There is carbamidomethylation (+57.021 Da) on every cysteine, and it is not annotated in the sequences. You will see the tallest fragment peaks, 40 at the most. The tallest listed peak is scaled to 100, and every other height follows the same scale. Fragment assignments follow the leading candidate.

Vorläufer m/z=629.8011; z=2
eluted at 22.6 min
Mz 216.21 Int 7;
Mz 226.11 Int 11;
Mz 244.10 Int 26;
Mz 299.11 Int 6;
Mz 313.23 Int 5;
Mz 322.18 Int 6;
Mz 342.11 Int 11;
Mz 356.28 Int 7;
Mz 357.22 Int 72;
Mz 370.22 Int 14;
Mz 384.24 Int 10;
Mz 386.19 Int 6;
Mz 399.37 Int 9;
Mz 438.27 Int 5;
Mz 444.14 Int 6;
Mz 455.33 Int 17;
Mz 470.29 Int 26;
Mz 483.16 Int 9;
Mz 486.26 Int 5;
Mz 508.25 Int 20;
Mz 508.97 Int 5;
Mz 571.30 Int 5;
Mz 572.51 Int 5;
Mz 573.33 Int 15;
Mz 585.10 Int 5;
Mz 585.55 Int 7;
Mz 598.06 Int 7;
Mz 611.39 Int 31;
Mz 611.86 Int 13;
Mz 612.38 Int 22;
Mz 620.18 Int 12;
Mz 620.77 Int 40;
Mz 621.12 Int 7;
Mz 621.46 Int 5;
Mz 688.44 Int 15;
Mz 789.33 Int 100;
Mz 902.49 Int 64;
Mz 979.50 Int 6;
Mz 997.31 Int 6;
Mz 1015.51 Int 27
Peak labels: {"399.37": "y3+ +HSR", "486.26": "y4+ +S", "573.33": "y5+ +S", "688.44": "y6+ +D", "789.33": "y7+ +T", "902.49": "y8+ +I", "1015.51": "y9+ +L", "508.25": "y9++", "244.10": "b2+ +NE", "357.22": "b3+ +L", "470.29": "b4+ +I", "571.30": "b5+ +T", "386.19": "y7-H2O++", "226.11": "b2-H2O+", "979.50": "b9-H2O+", "216.21": "a2+", "620.77": "prec-H2O++"}
Candidate: NELITDSSHSR (confidence 0.99)
PTMs: none
Formula: C50H83N17O21
Theoretical neutral mass: 1257.5949 Da
Matched intensity: 67%
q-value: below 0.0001
From protein: Calmodulin (AB1Y20_021882, A0AB34JEC8)
Residues: 22-32
Organism: Prymnesium parvum
Order not fixed by the main ion series: N1-E2, H9-R11

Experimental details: Sample organism: Prymnesium parvum. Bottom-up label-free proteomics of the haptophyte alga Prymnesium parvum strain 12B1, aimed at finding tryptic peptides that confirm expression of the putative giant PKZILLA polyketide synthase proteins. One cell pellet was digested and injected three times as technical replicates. Proteins were cut into peptides with trypsin. Run on Orbitrap Fusion, fragmented with CID. Fragments were measured at unit resolution, so match them within 0.5 m/z.